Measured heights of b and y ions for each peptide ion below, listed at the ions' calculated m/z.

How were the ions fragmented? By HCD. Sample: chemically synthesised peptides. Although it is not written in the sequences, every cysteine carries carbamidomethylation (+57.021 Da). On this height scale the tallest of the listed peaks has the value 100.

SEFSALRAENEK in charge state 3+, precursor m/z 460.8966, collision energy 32
<147.113, 29> [y1+];
<217.082, 38> [b2+];
<276.155, 5> [y2+];
<373.693, 2> [y6++];
<390.198, 12> [y3+];
<430.235, 6> [y7++];
<465.754, 13> [y8++];
<509.270, 51> [y9++];
<519.241, 13> [y4+];
<582.804, 100> [y10++];
<590.278, 4> [y5+];
<635.304, 10> [b6+];
<647.325, 7> [y11++];
<746.379, 4> [y6+];
<859.463, 4> [y7+];
<930.500, 9> [y8+];
<991.484, 4> [b9+];
<1017.532, 11> [y9+]

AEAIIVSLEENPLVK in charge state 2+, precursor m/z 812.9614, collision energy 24
<147.113, 14> [y1+];
<201.087, 13> [b2+];
<246.181, 6> [y2+];
<272.124, 58> [b3+];
<385.208, 73> [b4+];
<456.318, 23> [y4+];
<498.292, 44> [b5+];
<564.319, 1> [y10++];
<570.361, 15> [y5+];
<597.361, 25> [b6+];
<620.861, 3> [y11++];
<677.403, 2> [y12++];
<684.393, 10> [b7+];
<699.404, 21> [y6+];
<797.477, 4> [b8+];
<828.446, 46> [y7+];
<926.519, 4> [b9+];
<941.530, 31> [y8+];
<1028.562, 100> [y9+];
<1055.562, 3> [b10+];
<1127.631, 84> [y10+];
<1169.605, 4> [b11+];
<1240.715, 55> [y11+];
<1353.799, 5> [y12+];
<1379.742, 2> [b13+];
<1424.836, 3> [y13+];
<1478.810, 2> [b14+]

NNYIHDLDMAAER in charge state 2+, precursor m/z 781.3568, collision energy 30
<175.119, 13> [y1+];
<229.093, 68> [b2+];
<304.162, 2> [y2+];
<375.199, 3> [y3+];
<392.156, 80> [b3+];
<446.236, 5> [y4+];
<505.241, 10> [b4+];
<529.240, 51> [y9++];
<577.276, 29> [y5+];
<585.782, 11> [y10++];
<642.299, 8> [b5+];
<667.314, 13> [y11++];
<692.303, 13> [y6+];
<724.335, 9> [y12++];
<757.326, 8> [b6+];
<805.387, 29> [y7+];
<870.410, 2> [b7+];
<920.414, 54> [y8+];
<985.437, 4> [b8+];
<1057.473, 100> [y9+];
<1116.478, 1> [b9+];
<1170.557, 33> [y10+];
<1187.515, 1> [b10+];
<1333.620, 6> [y11+];
<1387.595, 2> [b12+]

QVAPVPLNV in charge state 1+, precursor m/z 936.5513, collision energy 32
<228.134, 14> [b2+];
<232.129, 23> [y2+];
<299.171, 17> [b3+];
<345.213, 4> [y3+];
<396.224, 7> [b4+];
<442.266, 100> [y4+];
<495.293, 10> [b5+];
<541.334, 3> [y5+];
<592.345, 2> [b6+];
<638.387, 18> [y6+];
<705.429, 2> [b7+];
<709.424, 9> [y7+];
<819.472, 1> [b8+]

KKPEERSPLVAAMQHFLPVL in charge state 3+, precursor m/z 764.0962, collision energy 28
<129.102, 65> [b2++];
<132.102, 12> [y1+];
<231.170, 7> [y2+];
<242.150, 4> [b4++];
<257.197, 26> [b2+];
<328.223, 77> [y3+];
<441.307, 9> [y4+];
<483.293, 2> [b4+];
<533.306, 2> [b9++];
<582.840, 7> [b10++];
<613.342, 3> [y11++];
<618.359, 6> [b11++];
<653.878, 9> [b12++];
<719.398, 10> [b13++];
<783.427, 24> [b14++];
<851.956, 22> [b15++];
<904.498, 5> [y16++];
<925.491, 40> [b16++];
<952.521, 11> [b8+];
<969.019, 3> [y17++];
<982.033, 100> [b17++];
<1017.546, 62> [y18++];
<1080.093, 11> [b19++]

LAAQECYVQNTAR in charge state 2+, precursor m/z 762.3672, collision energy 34
<175.119, 23> [y1+];
<185.128, 60> [b2+];
<246.156, 9> [y2+];
<256.166, 15> [b3+];
<347.204, 15> [y3+];
<384.224, 7> [b4+];
<461.247, 33> [y4+];
<589.305, 60> [y5+];
<688.374, 54> [y6+];
<851.437, 73> [y7+];
<1011.468, 94> [y8+];
<1140.510, 100> [y9+];
<1268.569, 23> [y10+];
<1339.606, 18> [y11+];
<1410.643, 4> [y12+]

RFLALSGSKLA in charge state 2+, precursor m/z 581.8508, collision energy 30
<203.139, 15> [y2+];
<304.177, 1> [b2+];
<331.234, 6> [y3+];
<416.737, 2> [b8++];
<417.261, 3> [b3+];
<418.266, 2> [y4+];
<475.287, 2> [y5+];
<480.785, 8> [b9++];
<488.298, 4> [b4+];
<537.327, 100> [b10++];
<562.320, 3> [y6+];
<601.382, 16> [b5+];
<688.414, 11> [b6+];
<745.436, 17> [b7+];
<746.441, 6> [y8+];
<832.468, 57> [b8+];
<960.562, 29> [b9+]